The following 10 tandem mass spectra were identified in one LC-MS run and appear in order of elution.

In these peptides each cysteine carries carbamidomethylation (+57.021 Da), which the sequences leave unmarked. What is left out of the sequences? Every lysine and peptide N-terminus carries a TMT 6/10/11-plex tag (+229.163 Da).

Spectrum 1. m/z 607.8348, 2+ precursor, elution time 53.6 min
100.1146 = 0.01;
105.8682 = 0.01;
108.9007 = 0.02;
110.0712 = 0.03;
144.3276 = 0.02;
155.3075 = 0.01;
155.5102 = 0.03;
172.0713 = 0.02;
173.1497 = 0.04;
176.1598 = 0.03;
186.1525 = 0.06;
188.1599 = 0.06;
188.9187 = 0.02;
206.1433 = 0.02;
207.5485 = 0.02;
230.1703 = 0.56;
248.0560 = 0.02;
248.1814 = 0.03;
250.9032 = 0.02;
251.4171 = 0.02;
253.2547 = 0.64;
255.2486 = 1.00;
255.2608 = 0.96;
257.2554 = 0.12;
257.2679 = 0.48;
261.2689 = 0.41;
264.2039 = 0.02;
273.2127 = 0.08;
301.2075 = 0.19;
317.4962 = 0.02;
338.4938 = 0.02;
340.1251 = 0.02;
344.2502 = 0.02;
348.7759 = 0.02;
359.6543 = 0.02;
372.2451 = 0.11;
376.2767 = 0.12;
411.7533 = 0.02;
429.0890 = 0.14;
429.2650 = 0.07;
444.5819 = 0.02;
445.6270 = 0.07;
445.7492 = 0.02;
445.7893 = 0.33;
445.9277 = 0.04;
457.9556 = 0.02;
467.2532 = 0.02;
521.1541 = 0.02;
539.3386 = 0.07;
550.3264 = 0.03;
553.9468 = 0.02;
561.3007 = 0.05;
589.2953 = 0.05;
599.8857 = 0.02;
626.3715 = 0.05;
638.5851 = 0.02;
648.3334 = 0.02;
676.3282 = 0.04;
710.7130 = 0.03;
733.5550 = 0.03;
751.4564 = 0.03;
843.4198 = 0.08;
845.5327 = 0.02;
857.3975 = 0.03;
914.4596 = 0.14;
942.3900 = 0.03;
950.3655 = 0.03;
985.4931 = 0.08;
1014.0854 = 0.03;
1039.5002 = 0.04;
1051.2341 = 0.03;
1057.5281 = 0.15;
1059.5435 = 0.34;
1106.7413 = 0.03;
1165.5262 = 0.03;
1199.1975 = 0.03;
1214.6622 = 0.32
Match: AAGCSYK
Reliability: good, 90%
Marked peaks: y_1 376.2767, y_2 539.3386, y_3 626.3715, y_5 843.4198, y_6 914.4596, b_1 301.2075, b_2 372.2451, b_3 429.2650, b_4 589.2953, b_5 676.3282, a_1 273.2127, a_2 344.2502, a_4 561.3007, a_5 648.3334, precursor 1214.6622, whole tag 230.1703

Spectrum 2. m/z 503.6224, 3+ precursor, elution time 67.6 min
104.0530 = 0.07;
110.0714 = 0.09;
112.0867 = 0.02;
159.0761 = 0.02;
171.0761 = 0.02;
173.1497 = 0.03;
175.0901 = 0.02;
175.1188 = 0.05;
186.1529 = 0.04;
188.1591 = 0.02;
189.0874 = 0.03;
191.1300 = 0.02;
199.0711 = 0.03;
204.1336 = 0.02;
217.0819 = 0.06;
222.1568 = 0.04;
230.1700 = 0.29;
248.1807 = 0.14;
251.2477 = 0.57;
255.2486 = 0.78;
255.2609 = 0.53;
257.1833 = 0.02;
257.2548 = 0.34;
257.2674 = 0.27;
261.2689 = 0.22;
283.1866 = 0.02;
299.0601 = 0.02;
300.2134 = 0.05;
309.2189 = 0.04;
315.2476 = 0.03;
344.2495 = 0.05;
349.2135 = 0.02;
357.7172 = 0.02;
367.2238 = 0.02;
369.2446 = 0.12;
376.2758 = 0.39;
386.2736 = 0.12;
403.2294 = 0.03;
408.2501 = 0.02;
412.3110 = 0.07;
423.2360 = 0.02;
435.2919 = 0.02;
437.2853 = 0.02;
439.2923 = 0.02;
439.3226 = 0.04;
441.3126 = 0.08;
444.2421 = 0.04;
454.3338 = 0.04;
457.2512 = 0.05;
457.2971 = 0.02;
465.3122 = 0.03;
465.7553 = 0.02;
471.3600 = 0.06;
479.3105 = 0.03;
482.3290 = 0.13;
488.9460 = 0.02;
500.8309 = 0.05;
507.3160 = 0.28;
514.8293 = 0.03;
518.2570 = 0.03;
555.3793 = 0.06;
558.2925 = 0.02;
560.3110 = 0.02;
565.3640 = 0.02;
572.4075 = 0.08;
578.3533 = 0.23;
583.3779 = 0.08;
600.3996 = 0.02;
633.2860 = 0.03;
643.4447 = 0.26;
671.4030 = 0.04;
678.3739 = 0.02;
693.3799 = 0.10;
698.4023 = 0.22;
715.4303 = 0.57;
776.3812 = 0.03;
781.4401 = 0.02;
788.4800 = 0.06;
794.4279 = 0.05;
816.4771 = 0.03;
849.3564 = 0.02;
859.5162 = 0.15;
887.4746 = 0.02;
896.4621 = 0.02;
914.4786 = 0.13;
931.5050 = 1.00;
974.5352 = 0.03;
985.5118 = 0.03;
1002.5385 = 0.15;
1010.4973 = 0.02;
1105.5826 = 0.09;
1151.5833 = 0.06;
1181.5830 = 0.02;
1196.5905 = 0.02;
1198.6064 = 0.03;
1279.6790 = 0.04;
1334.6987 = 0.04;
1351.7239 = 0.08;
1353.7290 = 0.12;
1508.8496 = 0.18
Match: RLTDTDAMK
Reliability: firm, 99%
Marked peaks: y_1 376.2758, y_2 507.3160, y_3 578.3533, y_4 693.3799, y_5 794.4279, y_7 1010.4973, b_1 386.2736, b_3 600.3996, b_4 715.4303, b_5 816.4771, b_6 931.5050, b_7 1002.5385, y_8-H2O 1105.5826, b_2-NH3 482.3290, b_3-NH3 583.3779, b_4-NH3 698.4023, b_4-H2O++ 349.2135, b_6-NH3 914.4786, b_6-H2O++ 457.2512, b_7-NH3 985.5118, b_8-H2O++ 558.2925, a_2 471.3600, a_3 572.4075, a_5 788.4800, precursor 1508.8496, immonium M 104.0530, immonium R-NH3 112.0867, whole tag 230.1700

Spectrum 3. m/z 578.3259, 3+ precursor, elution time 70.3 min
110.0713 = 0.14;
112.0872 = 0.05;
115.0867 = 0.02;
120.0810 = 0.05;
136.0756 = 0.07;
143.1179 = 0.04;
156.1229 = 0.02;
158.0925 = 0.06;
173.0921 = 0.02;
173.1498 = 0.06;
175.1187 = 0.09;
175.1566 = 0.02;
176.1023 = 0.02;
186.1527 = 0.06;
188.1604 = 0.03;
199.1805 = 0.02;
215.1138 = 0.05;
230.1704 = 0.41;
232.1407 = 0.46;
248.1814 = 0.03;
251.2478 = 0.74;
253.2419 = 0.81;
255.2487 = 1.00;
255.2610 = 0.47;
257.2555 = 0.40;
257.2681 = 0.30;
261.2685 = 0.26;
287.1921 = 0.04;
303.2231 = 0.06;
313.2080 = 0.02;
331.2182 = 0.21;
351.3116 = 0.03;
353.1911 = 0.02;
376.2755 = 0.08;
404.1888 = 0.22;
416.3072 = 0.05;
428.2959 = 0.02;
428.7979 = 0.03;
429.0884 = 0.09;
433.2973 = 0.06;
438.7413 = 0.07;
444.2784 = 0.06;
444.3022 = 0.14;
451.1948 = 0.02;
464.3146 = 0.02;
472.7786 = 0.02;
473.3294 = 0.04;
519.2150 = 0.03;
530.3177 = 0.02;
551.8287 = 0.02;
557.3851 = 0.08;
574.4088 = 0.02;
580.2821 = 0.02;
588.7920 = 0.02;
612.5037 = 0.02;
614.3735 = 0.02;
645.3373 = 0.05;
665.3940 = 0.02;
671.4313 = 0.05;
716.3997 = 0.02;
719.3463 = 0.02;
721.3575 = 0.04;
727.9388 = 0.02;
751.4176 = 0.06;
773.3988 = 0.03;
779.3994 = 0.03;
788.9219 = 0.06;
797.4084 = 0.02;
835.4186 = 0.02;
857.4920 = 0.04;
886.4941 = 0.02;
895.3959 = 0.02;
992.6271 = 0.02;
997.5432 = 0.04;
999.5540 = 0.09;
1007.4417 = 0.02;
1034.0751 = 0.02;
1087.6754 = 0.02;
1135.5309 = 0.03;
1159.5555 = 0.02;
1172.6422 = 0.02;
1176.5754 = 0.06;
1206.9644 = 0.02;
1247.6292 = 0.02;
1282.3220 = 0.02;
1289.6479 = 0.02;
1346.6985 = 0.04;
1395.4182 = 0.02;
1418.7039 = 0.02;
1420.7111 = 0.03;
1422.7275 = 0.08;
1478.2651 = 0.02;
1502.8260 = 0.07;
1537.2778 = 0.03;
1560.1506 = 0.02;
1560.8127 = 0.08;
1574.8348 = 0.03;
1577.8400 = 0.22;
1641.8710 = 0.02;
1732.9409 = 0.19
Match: TIINADKDGDGR
Reliability: firm, 99%
Marked peaks: y_1 175.1187, y_2 232.1407, y_4 404.1888, y_5 519.2150, y_6++ 438.7413, y_9 1176.5754, y_9++ 588.7920, y_10++ 645.3373, b_1 331.2182, b_2 444.3022, b_3 557.3851, b_4 671.4313, b_6 857.4920, b_8++ 665.3940, b_10++ 751.4176, y_1-NH3 158.0925, y_2-NH3 215.1138, y_9-NH3 1159.5555, y_9-NH3++ 580.2821, a_1 303.2231, a_2 416.3072, internal KDG 530.3177, immonium R-NH3 112.0872, whole tag 230.1704

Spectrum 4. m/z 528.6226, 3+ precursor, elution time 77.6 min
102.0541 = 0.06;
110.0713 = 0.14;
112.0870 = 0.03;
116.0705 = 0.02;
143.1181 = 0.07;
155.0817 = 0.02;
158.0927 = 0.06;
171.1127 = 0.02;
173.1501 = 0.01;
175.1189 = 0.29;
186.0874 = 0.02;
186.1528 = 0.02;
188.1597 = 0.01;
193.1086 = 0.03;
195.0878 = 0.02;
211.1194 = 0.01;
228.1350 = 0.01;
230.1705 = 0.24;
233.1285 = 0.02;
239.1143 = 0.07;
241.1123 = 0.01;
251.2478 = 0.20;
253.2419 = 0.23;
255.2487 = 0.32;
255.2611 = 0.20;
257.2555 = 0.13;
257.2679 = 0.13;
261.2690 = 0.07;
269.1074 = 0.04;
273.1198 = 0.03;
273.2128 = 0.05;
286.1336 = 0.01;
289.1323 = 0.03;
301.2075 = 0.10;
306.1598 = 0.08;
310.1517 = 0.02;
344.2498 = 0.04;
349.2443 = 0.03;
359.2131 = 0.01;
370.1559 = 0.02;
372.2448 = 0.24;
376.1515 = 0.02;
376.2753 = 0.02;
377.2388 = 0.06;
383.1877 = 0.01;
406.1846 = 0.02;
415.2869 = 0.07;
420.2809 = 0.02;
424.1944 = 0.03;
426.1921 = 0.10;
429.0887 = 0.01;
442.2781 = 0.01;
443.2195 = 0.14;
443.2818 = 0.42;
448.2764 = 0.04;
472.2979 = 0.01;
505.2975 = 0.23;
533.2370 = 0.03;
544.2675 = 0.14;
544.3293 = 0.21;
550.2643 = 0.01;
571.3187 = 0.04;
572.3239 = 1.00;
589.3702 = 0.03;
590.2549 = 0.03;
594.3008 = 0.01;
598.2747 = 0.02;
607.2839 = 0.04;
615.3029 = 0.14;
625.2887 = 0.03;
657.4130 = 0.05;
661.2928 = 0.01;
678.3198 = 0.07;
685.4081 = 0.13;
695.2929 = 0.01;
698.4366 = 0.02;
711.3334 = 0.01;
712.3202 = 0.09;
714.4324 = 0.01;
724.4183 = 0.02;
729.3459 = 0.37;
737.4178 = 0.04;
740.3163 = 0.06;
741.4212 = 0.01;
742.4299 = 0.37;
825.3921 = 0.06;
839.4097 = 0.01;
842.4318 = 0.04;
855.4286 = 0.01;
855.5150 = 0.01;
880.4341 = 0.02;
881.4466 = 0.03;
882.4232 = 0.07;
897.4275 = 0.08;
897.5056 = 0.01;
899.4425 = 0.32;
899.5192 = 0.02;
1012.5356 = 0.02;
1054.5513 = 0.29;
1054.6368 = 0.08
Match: AAAEIGINATHMR
Reliability: firm, 99%
Marked peaks: y_1 175.1189, y_2 306.1598, y_3 443.2195, y_4 544.2675, y_5 615.3029, y_6 729.3459, y_7 842.4318, y_9 1012.5356, b_1 301.2075, b_2 372.2448, b_3 443.2818, b_4 572.3239, b_5 685.4081, b_6 742.4299, b_7 855.5150, y_1-NH3 158.0927, y_2-NH3 289.1323, y_3-NH3 426.1921, y_5-NH3 598.2747, y_6-H2O 711.3334, y_6-NH3 712.3202, y_8-H2O 881.4466, y_8-NH3 882.4232, b_6-H2O 724.4183, a_1 273.2128, a_2 344.2498, a_3 415.2869, a_4 544.3293, a_5 657.4130, a_6 714.4324, internal IG-CO 143.1181, internal IG 171.1127, internal NA 186.0874, internal TH-CO 211.1194, internal IN 228.1350, internal TH 239.1143, internal HM-CO 241.1123, internal HM 269.1074, internal ATH 310.1517, internal THM 370.1559, internal NATH 424.1944, immonium E 102.0541, immonium H 110.0713, immonium R-NH3 112.0870, whole tag 230.1705

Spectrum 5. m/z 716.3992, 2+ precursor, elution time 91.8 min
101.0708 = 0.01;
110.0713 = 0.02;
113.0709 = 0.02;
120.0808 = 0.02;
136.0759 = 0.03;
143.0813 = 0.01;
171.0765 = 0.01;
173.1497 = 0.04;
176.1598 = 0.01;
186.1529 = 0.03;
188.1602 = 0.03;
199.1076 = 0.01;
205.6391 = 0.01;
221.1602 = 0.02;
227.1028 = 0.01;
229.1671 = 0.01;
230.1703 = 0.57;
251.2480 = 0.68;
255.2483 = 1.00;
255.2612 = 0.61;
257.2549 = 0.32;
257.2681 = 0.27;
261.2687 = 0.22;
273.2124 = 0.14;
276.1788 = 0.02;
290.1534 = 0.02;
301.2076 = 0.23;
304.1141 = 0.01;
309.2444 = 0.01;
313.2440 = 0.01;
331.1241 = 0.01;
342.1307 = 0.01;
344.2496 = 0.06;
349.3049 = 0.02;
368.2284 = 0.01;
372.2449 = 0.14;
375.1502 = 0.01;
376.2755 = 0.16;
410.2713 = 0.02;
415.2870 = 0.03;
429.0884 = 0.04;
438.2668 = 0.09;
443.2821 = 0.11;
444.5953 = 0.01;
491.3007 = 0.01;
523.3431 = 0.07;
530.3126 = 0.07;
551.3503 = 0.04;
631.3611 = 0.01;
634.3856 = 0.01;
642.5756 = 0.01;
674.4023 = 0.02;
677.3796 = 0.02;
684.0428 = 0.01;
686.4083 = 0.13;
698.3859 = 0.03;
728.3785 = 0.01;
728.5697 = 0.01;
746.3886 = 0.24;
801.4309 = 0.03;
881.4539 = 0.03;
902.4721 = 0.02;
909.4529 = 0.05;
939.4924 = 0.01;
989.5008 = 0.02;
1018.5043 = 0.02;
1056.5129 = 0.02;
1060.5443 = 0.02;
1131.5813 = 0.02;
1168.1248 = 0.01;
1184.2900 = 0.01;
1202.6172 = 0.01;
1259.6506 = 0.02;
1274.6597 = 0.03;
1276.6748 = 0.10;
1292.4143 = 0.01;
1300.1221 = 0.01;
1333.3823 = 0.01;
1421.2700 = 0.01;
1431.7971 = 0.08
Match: AAASTDYFK
Reliability: firm, 99%
Marked peaks: y_1 376.2755, y_2 523.3431, y_3 686.4083, y_4 801.4309, y_5 902.4721, y_6 989.5008, y_7 1060.5443, y_8 1131.5813, b_1 301.2076, b_2 372.2449, b_3 443.2821, b_4 530.3126, b_5 631.3611, b_6 746.3886, b_7 909.4529, b_8 1056.5129, b_6-H2O 728.3785, a_1 273.2124, a_2 344.2496, a_3 415.2870, a_7 881.4539, internal STD 304.1141, internal ASTD 375.1502, immonium F 120.0808, immonium Y 136.0759, whole tag 230.1703

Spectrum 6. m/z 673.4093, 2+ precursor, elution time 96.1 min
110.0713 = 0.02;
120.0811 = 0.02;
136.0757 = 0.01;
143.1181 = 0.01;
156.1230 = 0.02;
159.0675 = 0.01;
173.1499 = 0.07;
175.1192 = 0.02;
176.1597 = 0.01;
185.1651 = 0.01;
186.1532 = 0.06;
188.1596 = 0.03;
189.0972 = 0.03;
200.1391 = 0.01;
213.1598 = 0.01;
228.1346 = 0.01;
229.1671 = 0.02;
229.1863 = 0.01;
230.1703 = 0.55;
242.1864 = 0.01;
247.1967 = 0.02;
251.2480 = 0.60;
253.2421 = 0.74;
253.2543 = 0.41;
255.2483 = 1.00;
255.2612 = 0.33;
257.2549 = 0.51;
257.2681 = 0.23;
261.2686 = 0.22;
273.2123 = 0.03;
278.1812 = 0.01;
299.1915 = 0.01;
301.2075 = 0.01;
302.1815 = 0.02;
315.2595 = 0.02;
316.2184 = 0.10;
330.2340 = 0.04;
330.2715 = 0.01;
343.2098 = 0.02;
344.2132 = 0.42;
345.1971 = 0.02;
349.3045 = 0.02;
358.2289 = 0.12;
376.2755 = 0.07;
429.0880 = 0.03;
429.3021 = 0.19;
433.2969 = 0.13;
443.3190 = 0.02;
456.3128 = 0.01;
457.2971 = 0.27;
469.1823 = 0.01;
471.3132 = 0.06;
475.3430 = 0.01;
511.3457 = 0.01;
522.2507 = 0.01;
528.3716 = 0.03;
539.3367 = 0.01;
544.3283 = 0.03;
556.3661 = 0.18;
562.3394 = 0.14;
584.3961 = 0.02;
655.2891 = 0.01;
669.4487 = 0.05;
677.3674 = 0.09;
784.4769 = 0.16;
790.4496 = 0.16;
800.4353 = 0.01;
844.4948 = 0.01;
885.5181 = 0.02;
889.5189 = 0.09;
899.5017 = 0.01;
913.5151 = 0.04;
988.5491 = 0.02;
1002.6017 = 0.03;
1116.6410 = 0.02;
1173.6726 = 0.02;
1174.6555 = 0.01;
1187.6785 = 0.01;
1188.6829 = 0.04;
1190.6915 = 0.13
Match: NIVLDEGK
Reliability: firm, 99%
Marked peaks: y_1 376.2755, y_2 433.2969, y_3 562.3394, y_4 677.3674, y_5 790.4496, y_6 889.5189, y_7 1002.6017, b_1 344.2132, b_2 457.2971, b_3 556.3661, b_4 669.4487, b_5 784.4769, b_6 913.5151, y_3-H2O 544.3283, b_3-NH3 539.3367, a_1 316.2184, a_2 429.3021, a_3 528.3716, a_6 885.5181, whole tag 230.1703

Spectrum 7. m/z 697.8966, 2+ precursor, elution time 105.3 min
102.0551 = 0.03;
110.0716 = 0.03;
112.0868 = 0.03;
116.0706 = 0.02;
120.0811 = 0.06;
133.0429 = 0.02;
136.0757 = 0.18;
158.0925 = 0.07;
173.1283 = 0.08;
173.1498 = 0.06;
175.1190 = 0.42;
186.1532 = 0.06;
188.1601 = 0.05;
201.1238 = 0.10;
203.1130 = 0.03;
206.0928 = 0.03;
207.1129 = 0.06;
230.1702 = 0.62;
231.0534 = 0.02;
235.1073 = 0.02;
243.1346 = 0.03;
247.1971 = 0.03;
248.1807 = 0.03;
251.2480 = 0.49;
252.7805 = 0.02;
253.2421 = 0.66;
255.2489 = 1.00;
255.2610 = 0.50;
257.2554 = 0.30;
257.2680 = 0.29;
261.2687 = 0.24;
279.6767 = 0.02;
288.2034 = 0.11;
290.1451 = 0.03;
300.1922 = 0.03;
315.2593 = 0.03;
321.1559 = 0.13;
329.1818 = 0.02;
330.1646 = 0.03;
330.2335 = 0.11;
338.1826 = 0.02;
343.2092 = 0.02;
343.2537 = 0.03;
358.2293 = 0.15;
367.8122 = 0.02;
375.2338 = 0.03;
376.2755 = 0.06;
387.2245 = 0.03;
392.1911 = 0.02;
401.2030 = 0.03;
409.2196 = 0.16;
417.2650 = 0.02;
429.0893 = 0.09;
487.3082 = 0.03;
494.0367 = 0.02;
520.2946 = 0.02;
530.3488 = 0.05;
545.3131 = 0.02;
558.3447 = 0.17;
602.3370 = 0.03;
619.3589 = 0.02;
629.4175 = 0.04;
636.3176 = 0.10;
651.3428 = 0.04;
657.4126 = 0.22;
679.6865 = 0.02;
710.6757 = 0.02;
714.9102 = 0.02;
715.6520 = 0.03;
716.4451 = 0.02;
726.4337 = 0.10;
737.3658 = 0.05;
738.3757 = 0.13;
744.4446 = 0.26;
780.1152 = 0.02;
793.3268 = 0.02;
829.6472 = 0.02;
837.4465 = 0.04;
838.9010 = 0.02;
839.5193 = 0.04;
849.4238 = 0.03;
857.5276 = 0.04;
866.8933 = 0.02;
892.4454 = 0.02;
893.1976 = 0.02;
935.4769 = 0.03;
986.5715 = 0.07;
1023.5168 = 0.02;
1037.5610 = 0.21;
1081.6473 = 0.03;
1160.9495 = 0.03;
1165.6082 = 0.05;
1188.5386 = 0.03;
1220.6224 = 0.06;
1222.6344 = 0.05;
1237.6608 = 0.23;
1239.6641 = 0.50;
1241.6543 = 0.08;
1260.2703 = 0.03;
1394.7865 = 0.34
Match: QSLVSIEAYR
Reliability: firm, 99%
Marked peaks: y_1 175.1190, y_2 338.1826, y_3 409.2196, y_5 651.3428, y_6 738.3757, y_7 837.4465, y_9 1037.5610, b_1 358.2293, b_3 558.3447, b_4 657.4126, b_5 744.4446, b_6 857.5276, b_7 986.5715, y_1-NH3 158.0925, y_2-NH3 321.1559, y_3-NH3 392.1911, b_5-H2O 726.4337, b_6-H2O 839.5193, a_1 330.2335, a_2 417.2650, a_3 530.3488, a_4 629.4175, a_5 716.4451, precursor 1394.7865, internal SLV 300.1922, internal SIE 330.1646, internal SLVS 387.2245, internal SIEA 401.2030, immonium E 102.0551, immonium R-NH3 112.0868, immonium Y 136.0757, whole tag 230.1702
Likely interfering peptide: AYGDTPFSSGCVDQK/3 at m/z 697.35, with y_1 376.2755, y_3 619.3589, b_4 636.3176, b_5 737.3658, y_6 935.4769

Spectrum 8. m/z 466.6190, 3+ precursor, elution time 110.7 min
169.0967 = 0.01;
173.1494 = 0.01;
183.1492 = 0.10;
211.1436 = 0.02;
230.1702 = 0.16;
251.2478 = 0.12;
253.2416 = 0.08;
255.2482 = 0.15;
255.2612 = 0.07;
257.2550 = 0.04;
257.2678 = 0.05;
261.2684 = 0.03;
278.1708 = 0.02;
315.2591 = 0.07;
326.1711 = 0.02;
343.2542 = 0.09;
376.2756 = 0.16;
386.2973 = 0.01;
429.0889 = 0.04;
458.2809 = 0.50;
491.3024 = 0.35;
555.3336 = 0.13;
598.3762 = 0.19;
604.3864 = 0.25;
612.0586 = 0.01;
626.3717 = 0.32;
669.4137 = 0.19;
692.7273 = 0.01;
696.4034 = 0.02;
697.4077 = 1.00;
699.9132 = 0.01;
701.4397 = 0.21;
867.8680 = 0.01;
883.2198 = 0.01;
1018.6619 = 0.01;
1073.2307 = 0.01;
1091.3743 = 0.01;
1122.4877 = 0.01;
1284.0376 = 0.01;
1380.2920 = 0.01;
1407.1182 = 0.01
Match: IDPAAPLDK
Reliability: firm, 99%
Marked peaks: y_1 376.2756, y_2 491.3024, y_3 604.3864, y_4 701.4397, b_1 343.2542, b_2 458.2809, b_3 555.3336, b_4 626.3717, b_5 697.4077, a_1 315.2591, a_4 598.3762, a_5 669.4137, internal PA 169.0967, internal PL-CO 183.1492, internal PL 211.1436, internal PLD 326.1711, whole tag 230.1702

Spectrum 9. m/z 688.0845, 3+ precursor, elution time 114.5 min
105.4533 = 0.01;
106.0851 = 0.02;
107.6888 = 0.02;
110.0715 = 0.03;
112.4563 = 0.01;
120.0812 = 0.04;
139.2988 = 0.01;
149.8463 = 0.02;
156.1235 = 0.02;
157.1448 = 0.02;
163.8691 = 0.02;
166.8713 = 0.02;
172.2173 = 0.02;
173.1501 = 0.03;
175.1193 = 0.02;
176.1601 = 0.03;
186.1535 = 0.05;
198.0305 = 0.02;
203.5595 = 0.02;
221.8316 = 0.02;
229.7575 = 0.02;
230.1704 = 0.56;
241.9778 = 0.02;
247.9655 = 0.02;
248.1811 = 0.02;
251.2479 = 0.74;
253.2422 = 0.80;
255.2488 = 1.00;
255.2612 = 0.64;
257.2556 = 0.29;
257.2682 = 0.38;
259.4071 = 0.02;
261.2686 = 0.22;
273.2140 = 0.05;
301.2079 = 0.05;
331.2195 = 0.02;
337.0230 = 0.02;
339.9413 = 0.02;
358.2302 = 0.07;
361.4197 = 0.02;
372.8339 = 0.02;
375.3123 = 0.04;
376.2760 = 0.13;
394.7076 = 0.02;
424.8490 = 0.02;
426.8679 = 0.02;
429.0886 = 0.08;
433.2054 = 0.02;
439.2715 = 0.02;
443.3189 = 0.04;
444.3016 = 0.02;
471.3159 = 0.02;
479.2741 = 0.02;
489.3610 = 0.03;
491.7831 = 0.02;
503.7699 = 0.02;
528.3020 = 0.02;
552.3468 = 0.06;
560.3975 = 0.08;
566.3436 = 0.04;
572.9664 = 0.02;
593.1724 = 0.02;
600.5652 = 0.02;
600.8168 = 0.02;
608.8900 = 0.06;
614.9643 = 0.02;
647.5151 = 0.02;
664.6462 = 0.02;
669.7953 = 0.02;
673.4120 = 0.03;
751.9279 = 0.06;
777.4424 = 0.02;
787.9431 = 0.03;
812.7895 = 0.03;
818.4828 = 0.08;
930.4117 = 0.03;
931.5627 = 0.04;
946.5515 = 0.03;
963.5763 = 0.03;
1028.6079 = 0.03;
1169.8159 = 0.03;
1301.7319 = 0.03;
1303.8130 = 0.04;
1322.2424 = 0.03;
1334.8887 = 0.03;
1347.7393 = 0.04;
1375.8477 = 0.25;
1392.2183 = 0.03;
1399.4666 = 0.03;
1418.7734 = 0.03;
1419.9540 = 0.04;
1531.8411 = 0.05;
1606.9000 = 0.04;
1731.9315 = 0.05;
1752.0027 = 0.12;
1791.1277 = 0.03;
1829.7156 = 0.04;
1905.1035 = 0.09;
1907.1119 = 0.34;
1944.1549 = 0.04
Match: AGLTDSKIEEALK
Reliability: good, 90%
Marked peaks: y_1 376.2760, y_2 489.3610, y_3 560.3975, y_5 818.4828, y_6 931.5627, y_8 1375.8477, b_1 301.2079, b_2 358.2302, b_3 471.3159, b_7++ 566.3436, b_10++ 751.9279, a_1 273.2140, a_3 443.3189, whole tag 230.1704

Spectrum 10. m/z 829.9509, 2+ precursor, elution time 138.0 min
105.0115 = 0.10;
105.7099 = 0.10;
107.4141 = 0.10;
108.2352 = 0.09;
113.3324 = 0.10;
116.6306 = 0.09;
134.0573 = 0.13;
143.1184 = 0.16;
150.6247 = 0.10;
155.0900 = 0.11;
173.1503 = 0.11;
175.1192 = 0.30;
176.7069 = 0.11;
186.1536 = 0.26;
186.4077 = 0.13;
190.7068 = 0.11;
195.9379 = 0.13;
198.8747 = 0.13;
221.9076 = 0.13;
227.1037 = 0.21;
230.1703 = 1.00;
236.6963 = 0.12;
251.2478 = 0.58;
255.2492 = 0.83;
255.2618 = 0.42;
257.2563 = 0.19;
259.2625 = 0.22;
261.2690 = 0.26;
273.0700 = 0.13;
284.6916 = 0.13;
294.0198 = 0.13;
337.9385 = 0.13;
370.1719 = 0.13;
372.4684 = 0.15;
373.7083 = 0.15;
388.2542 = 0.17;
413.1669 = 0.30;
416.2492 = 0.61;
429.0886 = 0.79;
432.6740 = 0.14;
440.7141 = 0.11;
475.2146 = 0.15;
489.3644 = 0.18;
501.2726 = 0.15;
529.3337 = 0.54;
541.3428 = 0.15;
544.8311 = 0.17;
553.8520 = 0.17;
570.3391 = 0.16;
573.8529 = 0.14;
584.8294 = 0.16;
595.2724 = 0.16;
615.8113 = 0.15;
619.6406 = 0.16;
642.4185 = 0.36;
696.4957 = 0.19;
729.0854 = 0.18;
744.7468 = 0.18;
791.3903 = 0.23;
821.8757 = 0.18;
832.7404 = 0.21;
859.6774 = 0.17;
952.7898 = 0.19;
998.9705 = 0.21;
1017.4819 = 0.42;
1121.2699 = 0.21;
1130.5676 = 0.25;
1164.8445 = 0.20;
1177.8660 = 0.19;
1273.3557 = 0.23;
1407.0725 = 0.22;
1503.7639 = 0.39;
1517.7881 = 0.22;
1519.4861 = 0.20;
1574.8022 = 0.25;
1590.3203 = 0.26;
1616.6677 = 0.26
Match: WLLPEGEISTER
Reliability: good, 90%
Marked peaks: y_1 175.1192, y_7 791.3903, y_9 1017.4819, y_10 1130.5676, b_1 416.2492, b_2 529.3337, b_3 642.4185, y_4-NH3 475.2146, a_1 388.2542, whole tag 230.1703

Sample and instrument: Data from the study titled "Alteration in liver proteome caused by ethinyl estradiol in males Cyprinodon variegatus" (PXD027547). Biological source: Cyprinodon variegatus. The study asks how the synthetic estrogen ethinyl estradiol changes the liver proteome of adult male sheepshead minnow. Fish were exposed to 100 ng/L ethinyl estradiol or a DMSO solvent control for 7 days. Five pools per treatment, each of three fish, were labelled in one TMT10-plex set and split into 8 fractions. The digestion used trypsin. Instrument for these spectra: LTQ Orbitrap Elite.